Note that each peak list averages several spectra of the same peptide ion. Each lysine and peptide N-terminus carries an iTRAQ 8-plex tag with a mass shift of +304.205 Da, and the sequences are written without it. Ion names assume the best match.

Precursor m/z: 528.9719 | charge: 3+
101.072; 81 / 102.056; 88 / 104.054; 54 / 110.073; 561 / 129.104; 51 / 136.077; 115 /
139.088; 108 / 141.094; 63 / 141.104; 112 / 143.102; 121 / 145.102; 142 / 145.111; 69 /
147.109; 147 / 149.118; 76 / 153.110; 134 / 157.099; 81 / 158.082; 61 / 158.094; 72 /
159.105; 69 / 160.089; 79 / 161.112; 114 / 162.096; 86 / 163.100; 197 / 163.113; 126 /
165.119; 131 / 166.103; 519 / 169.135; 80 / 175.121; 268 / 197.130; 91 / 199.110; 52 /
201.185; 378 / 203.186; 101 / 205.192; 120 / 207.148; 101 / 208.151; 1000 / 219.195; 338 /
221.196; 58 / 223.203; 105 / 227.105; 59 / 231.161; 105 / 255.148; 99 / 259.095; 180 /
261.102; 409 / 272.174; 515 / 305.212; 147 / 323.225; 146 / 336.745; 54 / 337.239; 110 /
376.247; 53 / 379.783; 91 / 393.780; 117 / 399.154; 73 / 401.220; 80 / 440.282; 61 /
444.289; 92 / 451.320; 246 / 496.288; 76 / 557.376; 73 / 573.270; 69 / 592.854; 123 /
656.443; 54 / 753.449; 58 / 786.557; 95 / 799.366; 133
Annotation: y2+ at 272.17 | y1+ at 175.12 | whole tag at 305.21 | y7+ at 799.37 | b8++ at 592.85 | b4++ at 393.78 | b3++ at 337.24 | b1++ at 231.16 | y2-NH3+ at 255.15 | b4+ at 786.56 | immonium E at 102.06 | y3+ at 401.22 | internal-PEGD at 399.15 | b2-NH3+ at 557.38 | y1-NH3+ at 158.09 | y5+ at 573.27 | b3-NH3+ at 656.44
Putative IDs:
1. RIVLPEGDEPR [firm, 99%]
Mods: only the fixed ones
Calculated monoisotopic mass: 1583.8938 Da
Intensity explained: 23%
Protein match: Phosphate acetyltransferase (pta, P0A9M8)
Order taken from the database: I2-V3, P5-E6, G7-D8

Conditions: The sample was taken from Escherichia coli. Fragmentation type: HCD.